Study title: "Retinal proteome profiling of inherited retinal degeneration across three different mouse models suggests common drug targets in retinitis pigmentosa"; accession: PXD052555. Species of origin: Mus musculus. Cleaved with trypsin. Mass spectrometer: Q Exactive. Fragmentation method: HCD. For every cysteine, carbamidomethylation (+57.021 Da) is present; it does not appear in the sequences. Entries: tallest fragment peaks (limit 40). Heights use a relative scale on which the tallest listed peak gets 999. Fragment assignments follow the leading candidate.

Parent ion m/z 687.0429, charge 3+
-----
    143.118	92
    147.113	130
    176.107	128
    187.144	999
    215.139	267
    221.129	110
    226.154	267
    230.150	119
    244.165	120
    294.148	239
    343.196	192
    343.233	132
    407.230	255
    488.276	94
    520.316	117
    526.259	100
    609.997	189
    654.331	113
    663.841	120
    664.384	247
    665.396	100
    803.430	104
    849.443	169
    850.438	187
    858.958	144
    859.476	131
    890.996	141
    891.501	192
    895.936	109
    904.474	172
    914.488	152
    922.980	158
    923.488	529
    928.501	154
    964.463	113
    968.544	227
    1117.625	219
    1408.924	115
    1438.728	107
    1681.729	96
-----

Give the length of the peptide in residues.
The peptide has 17 residues.

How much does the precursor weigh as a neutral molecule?
2058.107 Da, where the mass equals 3 times (m/z − 1.00728).

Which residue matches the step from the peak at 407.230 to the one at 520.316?
Gap 113.086: leucine or isoleucine (L/I), residue mass 113.084.

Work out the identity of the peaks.
147.11,y1 +K
294.15,y2 +M(+15.99)
407.23,y3 +I
520.32,y4 +I
849.44,y7 +EEA
858.96,y14^2
922.98,y15^2 +Q
215.14,b2 +TL
343.20,b3 +Q
968.54,b8
230.15,y2-64
343.23,y3-64
850.44,y14-17^2
891.00,y15-64^2
914.49,y15-17^2
187.14,a2
891.50,y15-64^2 isotope

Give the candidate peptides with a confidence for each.
TLQILRENLEEEAIIM(+15.99)K
How sure: confident, 99%

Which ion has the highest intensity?
That peak, m/z 187.144, is a2: the first 2 residues (TL), charge 1+, minus CO.

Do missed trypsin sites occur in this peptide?
Total missed: 1 (after R6).

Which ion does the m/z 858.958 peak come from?
That peak, m/z 858.958, is y14^2: the last 14 residues (ILRENLEEEAIIMK), charge 2+.